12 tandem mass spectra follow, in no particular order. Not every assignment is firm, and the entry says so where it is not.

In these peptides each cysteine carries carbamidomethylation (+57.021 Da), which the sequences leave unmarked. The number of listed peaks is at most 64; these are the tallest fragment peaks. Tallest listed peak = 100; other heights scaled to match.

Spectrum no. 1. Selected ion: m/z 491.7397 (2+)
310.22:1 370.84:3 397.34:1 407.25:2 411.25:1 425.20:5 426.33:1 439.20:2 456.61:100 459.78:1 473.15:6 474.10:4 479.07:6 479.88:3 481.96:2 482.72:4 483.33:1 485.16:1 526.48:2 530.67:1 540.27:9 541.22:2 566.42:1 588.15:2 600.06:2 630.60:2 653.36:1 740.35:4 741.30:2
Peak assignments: 540.27 is y4; 740.35 is y6; 370.84 is y6^2; 482.72 is precursor-H2O^2; 541.22 is y4+i; 741.30 is y6+i
Proposed peptide: EISLDDYK 0.90
Monoisotopic mass: 981.4655 Da
Mass error: -0.7 ppm
Source protein: Peroxiredoxin (CHLRE_02g114600v5, A8I2V3)
Position in protein: 24-31
Protein's organism: Chlamydomonas reinhardtii
Order not fixed by the main ion series: E1-I2, S3-L4, D5-K8

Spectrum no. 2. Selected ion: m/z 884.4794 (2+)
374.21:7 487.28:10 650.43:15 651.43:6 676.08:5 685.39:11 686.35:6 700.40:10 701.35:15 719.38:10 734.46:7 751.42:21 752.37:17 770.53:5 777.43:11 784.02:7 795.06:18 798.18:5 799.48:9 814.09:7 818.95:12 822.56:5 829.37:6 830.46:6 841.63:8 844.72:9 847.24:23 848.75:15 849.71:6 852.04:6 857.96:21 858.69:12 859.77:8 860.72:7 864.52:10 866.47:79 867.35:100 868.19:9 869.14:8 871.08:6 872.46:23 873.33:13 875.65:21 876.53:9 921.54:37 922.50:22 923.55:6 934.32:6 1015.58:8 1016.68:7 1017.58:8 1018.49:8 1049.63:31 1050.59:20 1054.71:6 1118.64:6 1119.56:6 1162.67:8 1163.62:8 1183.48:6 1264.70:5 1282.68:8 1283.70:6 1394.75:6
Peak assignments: none made
Proposed peptide: unidentified

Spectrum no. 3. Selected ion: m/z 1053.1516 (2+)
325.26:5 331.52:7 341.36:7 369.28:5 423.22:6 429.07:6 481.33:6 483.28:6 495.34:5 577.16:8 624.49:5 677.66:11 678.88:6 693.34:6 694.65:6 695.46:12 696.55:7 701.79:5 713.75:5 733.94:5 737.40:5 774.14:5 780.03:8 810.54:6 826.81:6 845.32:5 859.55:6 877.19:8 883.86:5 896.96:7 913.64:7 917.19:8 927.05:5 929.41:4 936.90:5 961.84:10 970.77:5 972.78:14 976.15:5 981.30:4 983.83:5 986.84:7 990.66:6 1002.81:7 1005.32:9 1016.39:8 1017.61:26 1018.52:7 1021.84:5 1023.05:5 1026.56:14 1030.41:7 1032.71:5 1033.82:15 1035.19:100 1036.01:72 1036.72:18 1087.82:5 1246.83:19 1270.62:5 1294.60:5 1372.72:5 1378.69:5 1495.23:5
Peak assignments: none made
Proposed peptide: unidentified

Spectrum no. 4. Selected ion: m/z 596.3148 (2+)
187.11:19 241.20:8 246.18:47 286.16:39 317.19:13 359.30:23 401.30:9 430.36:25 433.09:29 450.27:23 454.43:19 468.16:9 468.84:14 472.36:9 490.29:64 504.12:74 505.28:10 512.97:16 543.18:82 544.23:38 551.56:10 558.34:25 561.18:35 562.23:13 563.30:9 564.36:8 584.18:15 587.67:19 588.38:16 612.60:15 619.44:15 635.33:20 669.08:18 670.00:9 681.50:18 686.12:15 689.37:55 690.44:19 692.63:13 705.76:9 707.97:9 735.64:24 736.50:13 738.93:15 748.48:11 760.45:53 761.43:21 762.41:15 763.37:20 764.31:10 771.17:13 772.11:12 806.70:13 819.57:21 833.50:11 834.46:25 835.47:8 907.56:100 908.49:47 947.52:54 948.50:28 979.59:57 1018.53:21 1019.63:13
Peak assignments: none made
Proposed peptide: unassigned

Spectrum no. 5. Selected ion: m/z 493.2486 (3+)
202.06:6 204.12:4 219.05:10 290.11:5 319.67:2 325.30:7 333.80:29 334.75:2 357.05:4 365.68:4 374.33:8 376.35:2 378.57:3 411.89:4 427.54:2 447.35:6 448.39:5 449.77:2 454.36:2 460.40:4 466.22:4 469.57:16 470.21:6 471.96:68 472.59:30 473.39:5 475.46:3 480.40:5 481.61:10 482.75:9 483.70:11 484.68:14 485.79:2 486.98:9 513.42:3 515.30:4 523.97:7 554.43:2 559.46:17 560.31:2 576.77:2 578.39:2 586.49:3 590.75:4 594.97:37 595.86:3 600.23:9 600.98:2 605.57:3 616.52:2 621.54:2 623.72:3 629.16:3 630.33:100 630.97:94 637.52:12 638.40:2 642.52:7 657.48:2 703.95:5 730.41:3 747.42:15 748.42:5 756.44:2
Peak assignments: 616.52 is y5; 559.46 is y10^2; 594.97 is y11^2; 630.33 is y12^2; 219.05 is b2; 290.11 is b3
Proposed peptide: AM[Oxidation]AAATAEEAELRK 0.90
Monoisotopic mass: 1476.7242 Da
Mass error: -0.2 ppm
Source protein: acetylglutamate kinase (CHLRE_01g015000v5, A8HPI1)
Position in protein: 43-56
Protein's organism: Chlamydomonas reinhardtii
Order not fixed by the main ion series: A1-M2, A5-E9, A10-K14

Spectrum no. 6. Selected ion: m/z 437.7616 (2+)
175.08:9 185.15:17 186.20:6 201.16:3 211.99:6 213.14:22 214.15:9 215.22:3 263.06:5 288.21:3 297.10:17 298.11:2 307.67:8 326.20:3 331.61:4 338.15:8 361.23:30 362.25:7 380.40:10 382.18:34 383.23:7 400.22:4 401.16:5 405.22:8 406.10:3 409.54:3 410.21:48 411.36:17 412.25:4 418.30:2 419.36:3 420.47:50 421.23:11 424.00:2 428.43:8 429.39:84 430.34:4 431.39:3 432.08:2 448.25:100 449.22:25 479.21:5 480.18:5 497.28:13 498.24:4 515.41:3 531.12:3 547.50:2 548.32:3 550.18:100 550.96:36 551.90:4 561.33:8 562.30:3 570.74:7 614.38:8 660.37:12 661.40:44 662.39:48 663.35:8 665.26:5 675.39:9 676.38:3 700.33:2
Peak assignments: 175.08 is y1; 361.23 is y2; 448.25 is y3; 561.33 is y4; 660.37 is y5; 700.33 is b6; 362.25 is y2+i; 449.22 is y3+i; 562.30 is y4+i
Proposed peptide: LTVLSWR 0.55; LVTLSWR 0.05; TLIVSWR 0.05; something else 0.35

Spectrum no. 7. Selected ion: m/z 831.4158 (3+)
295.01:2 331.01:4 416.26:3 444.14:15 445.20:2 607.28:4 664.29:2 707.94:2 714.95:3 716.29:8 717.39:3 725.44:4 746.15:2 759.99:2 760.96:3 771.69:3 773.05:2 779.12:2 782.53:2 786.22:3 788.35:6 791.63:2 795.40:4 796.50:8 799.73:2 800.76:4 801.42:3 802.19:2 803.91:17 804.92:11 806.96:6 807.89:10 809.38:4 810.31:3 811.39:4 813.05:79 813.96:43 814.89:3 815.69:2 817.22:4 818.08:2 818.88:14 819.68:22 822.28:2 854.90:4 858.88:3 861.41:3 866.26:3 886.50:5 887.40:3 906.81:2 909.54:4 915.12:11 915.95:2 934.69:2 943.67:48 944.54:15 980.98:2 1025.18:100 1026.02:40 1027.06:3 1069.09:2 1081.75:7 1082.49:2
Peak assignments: 714.95 is y13^2; 886.50 is y16^2; 915.12 is y17^2; 943.67 is y18^2; 1025.18 is y19^2; 1081.75 is y20^2; 331.01 is b3; 444.14 is b4; 607.28 is b5; 664.29 is b6; 445.20 is b4+i
Proposed peptide: [Acetyl]-SSNIYGGDEVNALVLDLGTHTFK 0.90
Monoisotopic mass: 2491.2231 Da
Mass error: +1.0 ppm
Source protein: Actin-related protein (CHLRE_06g249200v5, A0A2K3DLT7)
Position in protein: 2-24
Protein's organism: Chlamydomonas reinhardtii
Order not fixed by the main ion series: S1-N3, D8-V10, N11-K23

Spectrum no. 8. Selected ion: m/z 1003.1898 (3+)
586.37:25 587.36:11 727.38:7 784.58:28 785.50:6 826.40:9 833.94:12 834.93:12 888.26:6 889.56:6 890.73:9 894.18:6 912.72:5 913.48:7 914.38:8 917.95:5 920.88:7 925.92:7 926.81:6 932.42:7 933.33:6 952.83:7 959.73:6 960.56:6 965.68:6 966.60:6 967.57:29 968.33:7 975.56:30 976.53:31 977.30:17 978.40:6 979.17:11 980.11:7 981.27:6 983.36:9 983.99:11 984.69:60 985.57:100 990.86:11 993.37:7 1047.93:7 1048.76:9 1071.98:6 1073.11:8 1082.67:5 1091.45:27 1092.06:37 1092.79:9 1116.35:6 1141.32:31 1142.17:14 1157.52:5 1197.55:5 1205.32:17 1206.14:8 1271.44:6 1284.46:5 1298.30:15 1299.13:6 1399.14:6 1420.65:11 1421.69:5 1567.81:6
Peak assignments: 1567.81 is y16; 784.58 is y16^2; 833.94 is y17^2; 890.73 is y18^2; 925.92 is y19^2; 983.99 is y20^2; 1092.06 is y22^2; 1141.32 is y23^2; 1205.32 is y24^2; 1298.30 is y25^2; 727.38 is b6; 826.40 is b7; 913.48 is b8; 1157.52 is b10
Proposed peptide: LVAEWQVSEDALVPVGTAIGAAHYVAGQR 0.90
Monoisotopic mass: 3006.5563 Da
Mass error: -2.9 ppm
Source protein: Large ribosomal subunit protein uL3m (CHLRE_01g022250v5, A0A2K3E681)
Position in protein: 216-244
Protein's organism: Chlamydomonas reinhardtii
Order not fixed by the main ion series: L1-E4, P14-R29

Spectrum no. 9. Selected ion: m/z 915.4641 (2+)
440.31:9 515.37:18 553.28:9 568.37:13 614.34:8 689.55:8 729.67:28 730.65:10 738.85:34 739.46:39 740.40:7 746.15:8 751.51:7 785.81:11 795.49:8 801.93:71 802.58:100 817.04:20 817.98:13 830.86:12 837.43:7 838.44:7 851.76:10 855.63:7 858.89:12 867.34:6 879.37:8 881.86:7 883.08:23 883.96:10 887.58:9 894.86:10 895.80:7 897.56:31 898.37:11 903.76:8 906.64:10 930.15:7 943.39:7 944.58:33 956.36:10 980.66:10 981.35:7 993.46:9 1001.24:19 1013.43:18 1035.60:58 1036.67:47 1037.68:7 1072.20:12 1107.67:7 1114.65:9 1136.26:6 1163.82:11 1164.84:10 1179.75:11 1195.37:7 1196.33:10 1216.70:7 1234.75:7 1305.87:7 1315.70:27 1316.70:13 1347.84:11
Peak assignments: 515.37 is y4; 993.46 is y8; 1179.75 is y10; 1347.84 is y12; 837.43 is b7; 1315.70 is b11; 1316.70 is b11+i
Proposed peptide: YRYPAGESYLDVIQR 0.45; something else 0.55

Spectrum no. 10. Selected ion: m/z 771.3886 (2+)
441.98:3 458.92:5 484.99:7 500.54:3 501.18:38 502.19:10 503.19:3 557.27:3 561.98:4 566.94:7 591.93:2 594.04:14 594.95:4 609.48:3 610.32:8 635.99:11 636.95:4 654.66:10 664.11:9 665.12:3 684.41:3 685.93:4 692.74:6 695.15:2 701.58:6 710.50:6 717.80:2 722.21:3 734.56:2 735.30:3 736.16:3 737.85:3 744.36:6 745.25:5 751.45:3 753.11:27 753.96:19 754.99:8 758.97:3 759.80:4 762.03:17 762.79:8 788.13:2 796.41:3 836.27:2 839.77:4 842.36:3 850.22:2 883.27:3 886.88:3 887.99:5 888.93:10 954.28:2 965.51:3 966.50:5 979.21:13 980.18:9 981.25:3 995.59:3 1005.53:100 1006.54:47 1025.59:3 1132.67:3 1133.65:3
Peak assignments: none made
Proposed peptide: no confident match

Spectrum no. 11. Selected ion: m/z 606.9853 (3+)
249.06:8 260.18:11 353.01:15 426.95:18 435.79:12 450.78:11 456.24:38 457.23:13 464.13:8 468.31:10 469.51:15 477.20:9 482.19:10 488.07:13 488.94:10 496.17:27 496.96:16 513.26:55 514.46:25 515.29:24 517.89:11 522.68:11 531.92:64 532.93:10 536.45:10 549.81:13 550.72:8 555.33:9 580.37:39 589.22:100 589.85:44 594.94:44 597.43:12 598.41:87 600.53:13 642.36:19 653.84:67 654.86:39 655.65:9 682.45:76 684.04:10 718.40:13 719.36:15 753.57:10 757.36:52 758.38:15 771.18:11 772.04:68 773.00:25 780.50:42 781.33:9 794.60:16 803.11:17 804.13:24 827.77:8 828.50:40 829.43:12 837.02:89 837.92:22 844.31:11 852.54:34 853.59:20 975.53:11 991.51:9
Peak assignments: 260.18 is y2; 456.24 is y4; 513.26 is y5; 469.51 is b5; 653.84 is b12^2; 682.45 is b13^2; 780.50 is b15^2; 837.02 is b16^2; 457.23 is y4+i
Proposed peptide: KGVALASECFQDGPVLK 0.45; something else 0.55

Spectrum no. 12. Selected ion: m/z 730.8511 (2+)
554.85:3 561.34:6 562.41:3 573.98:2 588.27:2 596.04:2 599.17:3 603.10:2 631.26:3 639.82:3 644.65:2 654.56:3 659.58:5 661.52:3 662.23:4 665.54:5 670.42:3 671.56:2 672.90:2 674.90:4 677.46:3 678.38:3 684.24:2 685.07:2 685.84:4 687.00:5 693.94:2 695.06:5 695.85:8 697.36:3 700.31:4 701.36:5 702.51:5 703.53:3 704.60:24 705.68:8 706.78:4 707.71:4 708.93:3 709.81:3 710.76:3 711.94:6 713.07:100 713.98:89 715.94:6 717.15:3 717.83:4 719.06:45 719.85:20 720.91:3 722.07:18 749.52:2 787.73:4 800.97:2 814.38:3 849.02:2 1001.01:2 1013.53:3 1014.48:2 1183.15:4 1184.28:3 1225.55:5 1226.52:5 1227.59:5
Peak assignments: none made
Proposed peptide: unidentified

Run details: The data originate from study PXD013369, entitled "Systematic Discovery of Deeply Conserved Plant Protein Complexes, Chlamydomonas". Sample origin: Chlamydomonas reinhardtii. Cleaved with trypsin. MS2 resolution: low (0.5 m/z tolerance).